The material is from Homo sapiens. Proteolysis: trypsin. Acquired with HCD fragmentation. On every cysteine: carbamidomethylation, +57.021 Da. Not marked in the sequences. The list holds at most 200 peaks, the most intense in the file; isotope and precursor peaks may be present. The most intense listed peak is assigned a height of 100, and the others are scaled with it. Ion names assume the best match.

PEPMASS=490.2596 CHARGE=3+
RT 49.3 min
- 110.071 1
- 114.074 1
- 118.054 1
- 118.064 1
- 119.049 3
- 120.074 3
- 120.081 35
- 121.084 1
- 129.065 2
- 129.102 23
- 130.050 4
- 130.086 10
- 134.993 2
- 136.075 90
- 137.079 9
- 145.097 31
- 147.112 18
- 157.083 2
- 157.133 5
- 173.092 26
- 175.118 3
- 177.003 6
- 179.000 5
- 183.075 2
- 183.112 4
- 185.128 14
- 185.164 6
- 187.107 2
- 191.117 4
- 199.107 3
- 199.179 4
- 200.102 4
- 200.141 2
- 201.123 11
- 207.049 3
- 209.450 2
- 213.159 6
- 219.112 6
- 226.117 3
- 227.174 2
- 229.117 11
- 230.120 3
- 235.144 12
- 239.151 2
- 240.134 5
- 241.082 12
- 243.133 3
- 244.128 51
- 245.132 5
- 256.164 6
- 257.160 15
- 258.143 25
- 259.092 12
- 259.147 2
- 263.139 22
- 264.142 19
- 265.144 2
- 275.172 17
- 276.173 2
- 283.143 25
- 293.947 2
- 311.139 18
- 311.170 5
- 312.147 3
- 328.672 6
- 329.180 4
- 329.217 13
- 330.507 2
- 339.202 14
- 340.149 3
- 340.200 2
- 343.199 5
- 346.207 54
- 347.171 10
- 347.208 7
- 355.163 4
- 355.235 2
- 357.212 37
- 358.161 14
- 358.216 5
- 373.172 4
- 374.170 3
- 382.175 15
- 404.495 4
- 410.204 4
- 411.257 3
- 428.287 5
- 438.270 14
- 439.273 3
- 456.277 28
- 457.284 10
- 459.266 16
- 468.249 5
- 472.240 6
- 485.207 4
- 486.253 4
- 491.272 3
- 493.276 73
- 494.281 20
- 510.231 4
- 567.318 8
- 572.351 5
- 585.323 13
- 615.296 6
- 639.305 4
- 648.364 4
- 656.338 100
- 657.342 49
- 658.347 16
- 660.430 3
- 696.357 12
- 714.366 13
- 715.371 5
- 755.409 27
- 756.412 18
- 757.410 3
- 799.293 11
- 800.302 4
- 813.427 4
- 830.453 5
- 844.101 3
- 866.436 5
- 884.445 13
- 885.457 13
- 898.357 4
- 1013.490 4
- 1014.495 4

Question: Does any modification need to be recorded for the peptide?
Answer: Negative.

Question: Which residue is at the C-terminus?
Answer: K, lysine.

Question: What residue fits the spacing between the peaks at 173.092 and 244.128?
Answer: With a residue mass of 71.037, alanine (A) matches the gap of 71.036.

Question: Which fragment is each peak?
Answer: 656.338 y5 | 136.075 immonium Y | 493.276 y4 | 346.207 y3 | 244.128 b3 | 657.342 y5 13C | 357.212 b4 | 120.081 immonium F | 145.097 a2 | 456.277 b5 | 755.409 y6 | 173.092 b2 | 258.143 y2-NH3 | 283.143 internal YF-CO | 129.102 y1-H2O | 263.139 internal VY | 494.281 y4 13C | 147.112 y1 | 311.139 internal YF | 756.412 y6 13C | 275.172 y2 | 658.347 y5 13C2 | 382.175 internal YFA | 257.160 y2-H2O | 185.128 internal AL | 358.161 internal VEE | 339.202 b4-H2O | 438.270 b5-H2O | 714.366 b7 | 329.217 a4 | 585.323 b6 | 884.445 y7 | 241.082 internal EE-H2O | 235.144 internal VY-CO | 259.092 internal EE | 696.357 b7-H2O | 201.123 internal VE-CO | 229.117 internal VE | 457.284 b5 13C | 130.086 y1-NH3 | 347.171 internal FAQ | 137.079 immonium Y 13C | 567.318 b6-H2O | 347.208 y3 13C | 219.112 internal FA | 213.159 internal LV | 256.164 internal AAL | 328.672 y5(2+) | 185.164 internal LV-CO | 428.287 a5 | 358.216 b4 13C | 157.133 internal AL-CO | 715.371 b7 13C | 866.436 y7-H2O | 245.132 b3 13C | 329.180 y3-NH3 | 639.305 y5-NH3 | 1013.490 y8 | 410.204 internal VYF | 813.427 b8 | 1014.495 y8 13C | 200.102 internal AQ | 191.117 internal FA-CO | 510.231 internal YFAQ | 439.273 b5-H2O 13C | 757.410 y6 13C2 | 226.117 b3-H2O | 230.120 internal VE 13C | 340.149 internal VEE-H2O | 259.147 y2-NH3 13C | 276.173 y2 13C | 355.235 internal AALV | 121.084 immonium F 13C

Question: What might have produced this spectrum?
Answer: TAALVEEVYFAQK
Match probability: 0.99

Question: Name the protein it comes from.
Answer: Mirror-image polydactyly gene 1 protein (MIPOL1, Q8TD10), residues 163 to 175.

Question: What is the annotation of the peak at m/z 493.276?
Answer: Assignment for m/z 493.276: y4, i.e. the last 4 residues (FAQK), charge 1+.